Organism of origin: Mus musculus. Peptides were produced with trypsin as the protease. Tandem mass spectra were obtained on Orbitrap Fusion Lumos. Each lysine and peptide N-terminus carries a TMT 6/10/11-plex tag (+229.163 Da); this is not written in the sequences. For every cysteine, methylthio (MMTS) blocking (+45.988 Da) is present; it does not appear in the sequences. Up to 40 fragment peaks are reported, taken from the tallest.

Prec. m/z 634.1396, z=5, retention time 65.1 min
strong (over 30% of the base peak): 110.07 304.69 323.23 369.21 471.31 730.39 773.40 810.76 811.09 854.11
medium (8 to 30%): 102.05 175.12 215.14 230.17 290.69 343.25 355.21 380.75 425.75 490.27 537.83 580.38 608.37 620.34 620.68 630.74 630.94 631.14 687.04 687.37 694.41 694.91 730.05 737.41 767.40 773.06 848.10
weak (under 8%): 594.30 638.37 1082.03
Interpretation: IQHELEEAEERADIAESQVN[Deamidated]KLR
Certainty: 0.45
Competing matches: LQHELEEAEERADIAESQVN[Deamidated]KLR - 0.45; IQHELEEAEERADIAESQ[Deamidated]VNKLR - 0.05
Explained peaks (first sequence): 102.05: imm(E), 110.07: imm(H), 175.12: y1, 230.17: whole tag, 304.69: b3++, 323.23: y3++, 343.25: b1, 369.21: b4++, 380.75: y4++, 425.75: b5++, 471.31: b2, 490.27: b6++, 537.83: y7++, 580.38: a3, 608.37: b3, 620.34: y14+++, 620.68: y14+++ iso1, 630.74: p-NH3^5, 630.94: p-NH3^5 iso1, 631.14: p-NH3^5 iso2, 687.04: y16+++, 687.37: y16+++ iso1, 694.41: y10++, 694.91: y10++ iso1, 730.05: y17+++, 737.41: b4, 773.06: y18+++, 810.76: y19+++, 811.09: y19+++ iso1